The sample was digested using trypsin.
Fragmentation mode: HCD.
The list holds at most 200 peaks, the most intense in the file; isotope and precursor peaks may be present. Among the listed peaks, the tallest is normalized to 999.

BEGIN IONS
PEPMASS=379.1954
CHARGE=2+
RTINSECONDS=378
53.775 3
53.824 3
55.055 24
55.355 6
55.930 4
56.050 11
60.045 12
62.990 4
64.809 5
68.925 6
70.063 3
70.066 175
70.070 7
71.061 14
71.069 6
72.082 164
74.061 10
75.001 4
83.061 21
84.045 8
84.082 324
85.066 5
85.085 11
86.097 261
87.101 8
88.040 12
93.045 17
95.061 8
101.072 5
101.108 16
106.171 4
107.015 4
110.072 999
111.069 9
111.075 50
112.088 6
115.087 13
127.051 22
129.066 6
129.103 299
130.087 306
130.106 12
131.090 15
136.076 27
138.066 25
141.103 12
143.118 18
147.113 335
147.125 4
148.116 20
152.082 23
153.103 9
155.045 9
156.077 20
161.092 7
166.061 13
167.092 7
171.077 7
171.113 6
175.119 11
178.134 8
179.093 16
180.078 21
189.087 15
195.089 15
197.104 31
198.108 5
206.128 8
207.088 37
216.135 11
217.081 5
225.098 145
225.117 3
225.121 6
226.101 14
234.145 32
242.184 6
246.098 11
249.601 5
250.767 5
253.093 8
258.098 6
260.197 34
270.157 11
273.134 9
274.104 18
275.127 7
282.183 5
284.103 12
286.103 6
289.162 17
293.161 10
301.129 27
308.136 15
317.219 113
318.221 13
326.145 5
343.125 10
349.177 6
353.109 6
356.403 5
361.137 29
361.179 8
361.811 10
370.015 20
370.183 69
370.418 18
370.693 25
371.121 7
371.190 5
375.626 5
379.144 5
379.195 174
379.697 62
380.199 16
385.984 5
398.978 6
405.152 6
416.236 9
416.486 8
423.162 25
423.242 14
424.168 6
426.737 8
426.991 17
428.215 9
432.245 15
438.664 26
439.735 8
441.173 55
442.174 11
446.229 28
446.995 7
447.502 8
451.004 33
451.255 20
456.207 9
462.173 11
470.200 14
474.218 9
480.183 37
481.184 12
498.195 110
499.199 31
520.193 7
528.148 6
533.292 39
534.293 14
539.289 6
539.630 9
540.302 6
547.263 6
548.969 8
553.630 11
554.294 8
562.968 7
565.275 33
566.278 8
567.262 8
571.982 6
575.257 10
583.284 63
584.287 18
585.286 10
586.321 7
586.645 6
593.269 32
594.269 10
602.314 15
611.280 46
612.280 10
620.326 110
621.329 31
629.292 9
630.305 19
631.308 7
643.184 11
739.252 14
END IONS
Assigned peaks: 147.113 (y1), 260.197 (y2), 317.219 (y3), 432.245 (y4), 533.292 (y5), 620.326 (y6), 225.098 (b2), 326.145 (b3), 441.173 (b4), 498.195 (b5), 249.601 (b5++), 611.280 (b6), 129.103 (y1-H2O), 130.087 (y1-NH3), 602.314 (y6-H2O), 207.088 (b2-H2O), 308.136 (b3-H2O), 423.162 (b4-H2O), 480.183 (b5-H2O), 593.269 (b6-H2O), 197.104 (a2), 470.200 (a5), 583.284 (a6), 379.195 (parent++), 143.118 (internal-GL-CO), 161.092 (internal-ST-CO), 171.077 (internal-ST-H2O), 171.113 (internal-GL), 189.087 (internal-ST), 217.081 (internal-TD), 274.104 (internal-TDG), 361.137 (internal-STDG), 60.045 (imm S), 74.061 (imm T), 84.082 (imm K-NH3), 86.097 (imm L/I), 88.040 (imm D), 101.108 (imm K), 110.072 (imm H), 85.085 (imm K-NH3 iso1), 87.101 (imm L/I iso1), 111.075 (imm H iso1), 130.106 (y1-H2O iso1), 131.090 (y1-NH3 iso1), 148.116 (y1 iso1), 198.108 (a2 iso1), 226.101 (b2 iso1), 318.221 (y3 iso1), 379.697 (parent++ iso1), 380.199 (parent++ iso2), 424.168 (b4-H2O iso1), 442.174 (b4 iso1), 481.184 (b5-H2O iso1), 499.199 (b5 iso1), 534.293 (y5 iso1), 584.287 (a6 iso1), 585.286 (a6 iso2), 594.269 (b6-H2O iso1), 612.280 (b6 iso1), 621.329 (y6 iso1)
Putative peptide: HSTDGLK, probability 0.99
Modifications: none; Formula: C31H52N10O12; Monoisotopic mass: 756.3766 Da; Precursor mass error: -0.5 ppm; Explained intensity: 72%; Cleavages seen: 6 of 6; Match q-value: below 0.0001; Precursor neutral mass: 756.376 Da